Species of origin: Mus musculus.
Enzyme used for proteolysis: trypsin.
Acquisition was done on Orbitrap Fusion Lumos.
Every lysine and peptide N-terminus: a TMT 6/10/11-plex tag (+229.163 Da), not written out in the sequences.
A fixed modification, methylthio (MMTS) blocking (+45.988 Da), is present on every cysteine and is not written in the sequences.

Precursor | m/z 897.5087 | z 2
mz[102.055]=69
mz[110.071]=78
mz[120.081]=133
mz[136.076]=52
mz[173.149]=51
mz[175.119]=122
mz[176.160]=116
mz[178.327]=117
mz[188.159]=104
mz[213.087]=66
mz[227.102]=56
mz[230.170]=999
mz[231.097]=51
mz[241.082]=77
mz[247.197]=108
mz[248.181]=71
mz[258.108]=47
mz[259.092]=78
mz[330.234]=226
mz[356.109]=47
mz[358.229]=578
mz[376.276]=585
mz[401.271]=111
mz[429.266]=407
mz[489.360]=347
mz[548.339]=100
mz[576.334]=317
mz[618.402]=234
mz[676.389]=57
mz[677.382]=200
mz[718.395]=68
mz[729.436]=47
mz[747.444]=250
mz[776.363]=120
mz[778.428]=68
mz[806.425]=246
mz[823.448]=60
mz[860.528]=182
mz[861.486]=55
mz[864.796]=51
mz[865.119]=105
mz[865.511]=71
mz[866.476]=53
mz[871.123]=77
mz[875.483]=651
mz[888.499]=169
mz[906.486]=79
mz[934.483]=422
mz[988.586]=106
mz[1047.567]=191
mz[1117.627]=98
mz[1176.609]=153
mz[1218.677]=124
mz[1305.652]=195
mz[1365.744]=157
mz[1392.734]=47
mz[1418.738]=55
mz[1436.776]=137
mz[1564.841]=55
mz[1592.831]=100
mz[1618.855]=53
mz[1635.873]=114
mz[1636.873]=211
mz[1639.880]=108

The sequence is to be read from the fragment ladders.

Precursor (2+) at m/z 897.5087: neutral mass 1793.003 Da.

Take water plus a proton (19.018) as the start and read the y series from the C-terminus:
y1 376.276: +357.258 = K(+229.16)
y2 489.360: +113.084 = L/I
y3 618.402: +129.042 = E
y4 747.444: +129.042 = E
y5 860.528: +113.084 = L/I
y6 988.586: +128.058 = Q
y7 1117.627: +129.041 = a mass that would fit E
y8 1218.677: +101.050 = T
y9 1365.744: +147.067 = F
y10 1436.776: +71.032 = A
The last y ion falls 357.23 short of MH+, which corresponds to Q with the terminal +229.16

Here is the b series, read from the N-terminus and starting from a proton (1.007):
b1 358.229: +357.222 = Q with the terminal +229.16
b2 429.266: +71.037 = A
b3 576.334: +147.068 = F
b4 677.382: +101.048 = T
b5 806.425: +129.043 = a mass that would fit E
b6 934.483: +128.058 = Q
b7 1047.567: +113.084 = L/I
b8 1176.609: +129.042 = E
b9 1305.652: +129.043 = E
b10 1418.738: +113.086 = L/I
From: last b ion; to: whole peptide (MH+ - H2O); difference: 357.26 = K(+229.16)

From these steps alone: QAFT<gap 129.043>QLEELK. Any L could be I.

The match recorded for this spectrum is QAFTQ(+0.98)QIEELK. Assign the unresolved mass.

Q(+0.98) accounts for the 129.043 gap (calc. 129.043).
The whole peptide comes to 1792.998 Da, against 1793.003 measured.

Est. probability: 99%
Matched peaks: imm. E at 102.055 | imm. F at 120.081 | int. TQ(+0.98)-H2O at 213.087 | cleaved tag at 230.170 | int. TQ(+0.98) at 231.097 | int. EE-H2O at 241.082 | int. Q(+0.98)Q at 258.108 | int. EE at 259.092 | a1 at 330.234 | b1 at 358.229 | y1 at 376.276 | a2 at 401.271 | b2 at 429.266 | y2 at 489.360 | a3 at 548.339 | b3 at 576.334 | y3 at 618.402 | b4 at 677.382 | y4-H2O at 729.436 | y4 at 747.444 | a5 at 778.428 | b5 at 806.425 | y5 at 860.528 | prec-H2O 2+ at 888.499 | a6 at 906.486 | b6 at 934.483 | y6 at 988.586 | b7 at 1047.567 | y7 at 1117.627 | b8 at 1176.609 | y8 at 1218.677 | b9 at 1305.652 | y9 at 1365.744 | b10 at 1418.738 | y10 at 1436.776